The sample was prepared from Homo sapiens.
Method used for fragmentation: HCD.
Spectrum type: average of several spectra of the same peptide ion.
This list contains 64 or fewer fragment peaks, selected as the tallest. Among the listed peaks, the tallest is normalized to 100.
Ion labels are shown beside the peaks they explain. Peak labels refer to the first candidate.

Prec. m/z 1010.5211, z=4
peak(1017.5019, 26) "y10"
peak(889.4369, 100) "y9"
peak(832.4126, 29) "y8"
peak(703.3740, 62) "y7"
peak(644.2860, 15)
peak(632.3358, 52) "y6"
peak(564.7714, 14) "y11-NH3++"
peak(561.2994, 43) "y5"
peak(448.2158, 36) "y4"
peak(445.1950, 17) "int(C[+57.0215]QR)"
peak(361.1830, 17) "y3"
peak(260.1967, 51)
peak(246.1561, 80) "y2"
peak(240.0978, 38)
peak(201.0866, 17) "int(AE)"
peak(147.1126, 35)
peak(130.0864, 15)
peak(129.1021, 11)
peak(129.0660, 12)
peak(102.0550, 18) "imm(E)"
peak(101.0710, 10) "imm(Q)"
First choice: IQRLTAEIENAKC[+57.0215]QRAKLEAAVAEAEQQGEAALSDAR (90%)
Chemical formula: C167H284N54O60S
Theoretical neutral mass: 4038.0553 Da
Share of listed intensity explained: 75%
Backbone bonds with an ion: 9 of 36
Protein match: Keratin, type II cuticular Hb5 (KRT85, P78386)